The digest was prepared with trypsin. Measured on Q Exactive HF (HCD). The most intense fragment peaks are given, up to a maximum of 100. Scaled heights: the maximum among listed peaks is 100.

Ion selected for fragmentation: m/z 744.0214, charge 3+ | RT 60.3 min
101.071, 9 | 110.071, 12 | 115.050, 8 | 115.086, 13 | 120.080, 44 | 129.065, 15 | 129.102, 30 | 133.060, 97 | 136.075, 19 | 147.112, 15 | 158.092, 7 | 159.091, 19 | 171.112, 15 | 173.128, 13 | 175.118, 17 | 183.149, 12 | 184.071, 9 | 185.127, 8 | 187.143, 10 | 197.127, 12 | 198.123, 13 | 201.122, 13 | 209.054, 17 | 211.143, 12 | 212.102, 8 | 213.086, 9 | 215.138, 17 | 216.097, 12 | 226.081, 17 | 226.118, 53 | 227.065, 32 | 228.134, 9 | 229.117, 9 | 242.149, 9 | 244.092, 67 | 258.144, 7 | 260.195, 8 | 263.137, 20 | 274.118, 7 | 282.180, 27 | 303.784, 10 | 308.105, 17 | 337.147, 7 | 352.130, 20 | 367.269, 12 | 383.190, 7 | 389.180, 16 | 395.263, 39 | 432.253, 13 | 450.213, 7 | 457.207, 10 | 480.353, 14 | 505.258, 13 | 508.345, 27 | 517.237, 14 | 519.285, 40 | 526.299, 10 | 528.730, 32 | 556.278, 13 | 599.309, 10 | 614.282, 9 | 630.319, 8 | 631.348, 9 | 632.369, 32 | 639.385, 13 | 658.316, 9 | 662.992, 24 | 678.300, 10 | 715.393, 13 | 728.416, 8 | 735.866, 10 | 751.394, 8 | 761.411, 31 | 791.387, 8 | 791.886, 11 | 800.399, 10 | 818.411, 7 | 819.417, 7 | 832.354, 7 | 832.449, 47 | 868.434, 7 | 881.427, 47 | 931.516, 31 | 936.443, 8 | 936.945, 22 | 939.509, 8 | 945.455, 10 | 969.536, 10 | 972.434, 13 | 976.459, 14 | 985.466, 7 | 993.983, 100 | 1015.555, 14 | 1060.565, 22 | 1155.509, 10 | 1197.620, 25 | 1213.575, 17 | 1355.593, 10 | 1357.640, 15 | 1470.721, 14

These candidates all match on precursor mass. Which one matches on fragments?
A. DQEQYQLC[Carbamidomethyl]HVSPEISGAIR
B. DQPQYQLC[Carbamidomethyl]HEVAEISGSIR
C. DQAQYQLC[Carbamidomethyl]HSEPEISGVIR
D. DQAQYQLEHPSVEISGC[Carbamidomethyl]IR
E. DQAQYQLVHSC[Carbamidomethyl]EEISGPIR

Answer: B, DQPQYQLC[Carbamidomethyl]HEVAEISGSIR. Matched b and y ions: 3 for A, 17 for B, 3 for C, 4 for D and 3 for E.

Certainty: confident, 99%
Labelled peaks:
  175.12 y1 +R
  432.25 y4 +GSI
  519.29 y5 +S
  632.37 y6 +I
  761.41 y7 +E
  832.45 y8 +A
  931.52 y9 +V
  1060.57 y10 +E
  1197.62 y11 +H
  599.31 y11 2+
  1357.64 y12 +C[Carbamidomethyl]
  1470.72 y13 +L
  735.87 y13 2+
  881.43 y15 2+ +YQ
  945.46 y16 2+ +Q
  993.98 y17 2+ +P
  662.99 y17 3+
  244.09 b2 +DQ
  158.09 y1-NH3
  791.39 y14-NH3 2+
  936.44 y16-H2O 2+
  936.95 y16-NH3 2+
  985.47 y17-NH3 2+
  226.08 b2-H2O
  227.07 b2-NH3
  216.10 a2
  258.14 internal-ISG
  389.18 internal-PQY
  517.24 internal-QPQY
  630.32 internal-PQYQL
  101.07 immonium Q
  110.07 immonium H
  136.08 immonium Y
  791.89 y14-NH3 2+ isotope